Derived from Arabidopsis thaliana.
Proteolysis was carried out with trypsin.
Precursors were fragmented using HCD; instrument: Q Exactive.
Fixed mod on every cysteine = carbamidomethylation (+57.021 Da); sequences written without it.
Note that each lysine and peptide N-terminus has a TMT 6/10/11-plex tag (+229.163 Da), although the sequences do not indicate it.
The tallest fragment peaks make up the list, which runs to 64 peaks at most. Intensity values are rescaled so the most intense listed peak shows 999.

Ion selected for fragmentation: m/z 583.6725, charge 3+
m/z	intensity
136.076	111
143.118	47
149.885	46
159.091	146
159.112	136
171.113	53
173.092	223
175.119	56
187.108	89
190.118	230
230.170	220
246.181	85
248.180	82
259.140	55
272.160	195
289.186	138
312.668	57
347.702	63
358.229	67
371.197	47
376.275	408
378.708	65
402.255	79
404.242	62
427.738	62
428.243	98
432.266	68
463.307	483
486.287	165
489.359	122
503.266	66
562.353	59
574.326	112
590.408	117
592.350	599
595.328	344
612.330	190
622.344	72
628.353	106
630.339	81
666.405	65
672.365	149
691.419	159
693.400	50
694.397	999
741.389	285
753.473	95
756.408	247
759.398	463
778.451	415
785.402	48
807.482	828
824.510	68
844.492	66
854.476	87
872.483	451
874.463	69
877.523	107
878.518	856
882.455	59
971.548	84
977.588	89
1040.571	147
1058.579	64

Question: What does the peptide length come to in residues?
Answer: Residue count: 11.

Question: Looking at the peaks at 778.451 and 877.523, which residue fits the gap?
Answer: That is a gap of 99.072, so it matches valine (V) (residue mass 99.068).

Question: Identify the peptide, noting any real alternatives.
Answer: QQWSLVSVESK
Confidence in the match: fairly confident, 90%

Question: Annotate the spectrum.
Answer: {"imm W": 159.091, "whole tag": 230.170, "b1": 358.229, "y1": 376.275, "y2": 463.307, "b2": 486.287, "y3": 592.350, "b3": 672.365, "y4": 691.419, "b4-H2O": 741.389, "b4": 759.398, "y5": 778.451, "a5": 844.492, "b5-H2O": 854.476, "b5": 872.483, "y6": 877.523, "b6": 971.548, "b7-H2O": 1040.571, "b7": 1058.579}
Apparently also in the isolation window: ATPEQVAAYTLK, charge 3, m/z 584.01; its peaks: b2 402.255, y2 489.359, y3 590.408, b4 628.353, y4 753.473, b5 756.408, y5 824.510